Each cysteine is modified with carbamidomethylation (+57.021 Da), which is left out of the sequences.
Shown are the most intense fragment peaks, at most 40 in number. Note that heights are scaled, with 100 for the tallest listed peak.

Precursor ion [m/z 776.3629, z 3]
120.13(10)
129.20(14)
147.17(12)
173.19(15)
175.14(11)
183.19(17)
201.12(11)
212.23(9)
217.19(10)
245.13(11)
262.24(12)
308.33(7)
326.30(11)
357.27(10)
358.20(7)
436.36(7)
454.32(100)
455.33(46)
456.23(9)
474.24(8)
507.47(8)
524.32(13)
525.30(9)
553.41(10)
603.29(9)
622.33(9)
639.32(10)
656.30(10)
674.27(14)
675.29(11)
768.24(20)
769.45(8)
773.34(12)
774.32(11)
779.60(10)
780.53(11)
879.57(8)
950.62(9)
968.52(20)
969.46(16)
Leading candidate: FASTYTDSSAQTVSLEDYVSR (weak); alternatively (+26)-FASTHTDSSAQTVSLEDYVSR (very weak)
Annotated peaks for the first candidate:
120.13(10) = imm. F
129.20(14) = ?
147.17(12) = ?
173.19(15) = ?
175.14(11) = y1
183.19(17) = ?
201.12(11) = b2-18
212.23(9) = ?
217.19(10) = ?
245.13(11) = y2-17
262.24(12) = y2
308.33(7) = ?
326.30(11) = ?
357.27(10) = ?
358.20(7) = ?
436.36(7) = ?
454.32(100) = ?
455.33(46) = ?
456.23(9) = ?
474.24(8) = ?
507.47(8) = b10-18(2+)
524.32(13) = y4
525.30(9) = ?
553.41(10) = ?
603.29(9) = ?
622.33(9) = ?
639.32(10) = y5
656.30(10) = ?
674.27(14) = ?
675.29(11) = ?
768.24(20) = ?
769.45(8) = ?
773.34(12) = ?
774.32(11) = ?
779.60(10) = ?
780.53(11) = b15(2+)
879.57(8) = y16(2+)
950.62(9) = ?
968.52(20) = y8
969.46(16) = ?

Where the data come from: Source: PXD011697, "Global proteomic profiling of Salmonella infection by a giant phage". The sample: organism: Salmonella enterica serovar Typhimurium; material: cells; medium: M9CA medium with glucose. Proteins were cut into peptides with trypsin. What were the spectra measured on? Orbitrap Fusion Lumos. Expect fragment mass errors of up to 0.5 m/z.